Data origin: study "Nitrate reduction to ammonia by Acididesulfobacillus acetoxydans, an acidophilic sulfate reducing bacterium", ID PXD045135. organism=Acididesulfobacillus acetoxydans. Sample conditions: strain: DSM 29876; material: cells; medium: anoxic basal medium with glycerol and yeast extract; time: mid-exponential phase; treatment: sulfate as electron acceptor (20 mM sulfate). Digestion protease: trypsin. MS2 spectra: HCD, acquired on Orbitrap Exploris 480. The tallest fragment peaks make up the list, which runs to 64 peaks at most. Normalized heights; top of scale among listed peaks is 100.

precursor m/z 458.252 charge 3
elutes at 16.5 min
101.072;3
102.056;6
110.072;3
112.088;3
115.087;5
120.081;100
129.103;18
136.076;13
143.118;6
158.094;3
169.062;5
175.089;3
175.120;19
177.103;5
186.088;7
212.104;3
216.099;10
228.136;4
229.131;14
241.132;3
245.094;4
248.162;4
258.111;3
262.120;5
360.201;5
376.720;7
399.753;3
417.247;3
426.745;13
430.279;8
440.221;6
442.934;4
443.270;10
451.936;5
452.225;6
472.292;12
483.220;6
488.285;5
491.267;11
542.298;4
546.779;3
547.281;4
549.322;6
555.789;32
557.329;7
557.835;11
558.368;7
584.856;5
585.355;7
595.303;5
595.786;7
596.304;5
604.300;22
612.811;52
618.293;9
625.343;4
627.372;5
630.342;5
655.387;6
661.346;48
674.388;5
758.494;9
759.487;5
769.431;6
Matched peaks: 175.120 is y1, 360.201 is y3, 229.131 is y4^2, 661.346 is y6, 542.298 is b5, 769.431 is b8, 158.094 is y1-17, 596.304 is b6-17, 555.789 is b11-17^2, 228.136 is AVG internal, 101.072 is immonium Q, 112.088 is immonium R-17, 120.081 is immonium F
First choice: GKDLQAVGFPNAR 0.99
PTMs: none
Share of listed intensity explained: 39%
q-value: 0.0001
Protein match: 4Fe-4S ferredoxin, iron-sulphur binding, conserved site (DEACI_0673, A0A8S0WLJ0)
Protein positions: 40-52
Residues the ladder does not order: G1-Q5, A6-V7, N11-A12